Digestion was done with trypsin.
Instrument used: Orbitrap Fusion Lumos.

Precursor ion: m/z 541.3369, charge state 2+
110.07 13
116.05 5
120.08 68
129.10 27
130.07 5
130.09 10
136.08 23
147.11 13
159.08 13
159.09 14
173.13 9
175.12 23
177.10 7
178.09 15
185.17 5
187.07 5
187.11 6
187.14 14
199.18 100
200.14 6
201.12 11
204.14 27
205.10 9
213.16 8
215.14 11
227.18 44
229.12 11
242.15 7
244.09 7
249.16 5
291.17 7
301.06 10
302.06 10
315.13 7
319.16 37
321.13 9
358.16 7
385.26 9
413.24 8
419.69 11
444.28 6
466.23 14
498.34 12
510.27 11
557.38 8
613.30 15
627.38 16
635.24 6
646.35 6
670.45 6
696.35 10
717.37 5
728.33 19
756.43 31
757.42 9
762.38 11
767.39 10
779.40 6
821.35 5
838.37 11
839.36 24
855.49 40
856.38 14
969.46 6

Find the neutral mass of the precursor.
1080.659 Da = 2 × (m/z − 1.00728).

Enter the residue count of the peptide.
A total of 9 residues.

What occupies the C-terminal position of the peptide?
Arginine [R].

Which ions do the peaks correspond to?
175.12 = y1 | 385.26 = y3 | 498.34 = y4 | 627.38 = y5 | 756.43 = y6 | 855.49 = y7 | 227.18 = b2 | 199.18 = a2 | 358.16 = internal VEE

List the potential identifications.
LLVEELPLR
How sure: 99%
Alternative assignments: n/a